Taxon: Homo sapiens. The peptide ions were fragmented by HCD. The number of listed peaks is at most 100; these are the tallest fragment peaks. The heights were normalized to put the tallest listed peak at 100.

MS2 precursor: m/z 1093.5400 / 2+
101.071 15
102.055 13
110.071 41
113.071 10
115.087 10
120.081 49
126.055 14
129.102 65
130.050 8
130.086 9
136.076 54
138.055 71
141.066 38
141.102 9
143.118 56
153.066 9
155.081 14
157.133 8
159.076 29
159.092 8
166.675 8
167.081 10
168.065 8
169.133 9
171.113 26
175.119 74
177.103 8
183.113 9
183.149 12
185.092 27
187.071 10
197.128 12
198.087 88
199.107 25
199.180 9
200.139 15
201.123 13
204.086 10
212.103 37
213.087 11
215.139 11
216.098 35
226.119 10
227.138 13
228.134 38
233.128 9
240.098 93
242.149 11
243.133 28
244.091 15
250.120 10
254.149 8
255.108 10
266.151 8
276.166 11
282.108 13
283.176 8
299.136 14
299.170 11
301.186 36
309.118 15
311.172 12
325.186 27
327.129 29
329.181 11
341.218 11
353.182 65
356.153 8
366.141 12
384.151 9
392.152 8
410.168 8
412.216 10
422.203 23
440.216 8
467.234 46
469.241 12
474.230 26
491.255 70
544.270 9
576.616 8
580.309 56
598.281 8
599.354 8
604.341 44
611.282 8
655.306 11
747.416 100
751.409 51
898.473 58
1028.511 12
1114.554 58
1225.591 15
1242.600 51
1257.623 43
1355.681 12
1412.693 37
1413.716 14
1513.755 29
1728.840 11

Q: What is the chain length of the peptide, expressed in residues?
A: The peptide has 21 residues.

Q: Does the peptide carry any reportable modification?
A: None.

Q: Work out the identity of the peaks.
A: y_1 +R at 175.119, y_2 +T at 276.166, y_4 +NT at 491.255, y_5 +I at 604.341, y_6 +F at 751.409, y_7 +F at 898.473, y_9 +SE at 1114.554, y_10 +Q at 1242.600, y_11 +I at 1355.681, y_12 +G at 1412.693, y_13 +T at 1513.755, y_16 +GGT at 1728.840, b_2 +GT at 159.076, b_3 +G at 216.098, b_4 +L at 329.181, y_4-NH3 at 474.230, y_10-NH3 at 1225.591, b_2-H2O at 141.066, b_3-H2O at 198.087, b_4-H2O at 311.172, b_5-H2O at 440.216, b_8-H2O at 655.306, a_4 at 301.186, internal-EGG at 244.091, internal-GIQ at 299.170, imm. Q at 101.071, imm. E at 102.055, imm. F at 120.081

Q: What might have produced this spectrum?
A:
#1 GTGLEGGTTGIQSEFFINTTR - 99%

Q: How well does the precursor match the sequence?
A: Theoretical m/z = 1093.5398, thus error = +0.1 ppm.

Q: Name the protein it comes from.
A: Filamin-B (FLNB, O75369), residues 2391 to 2411.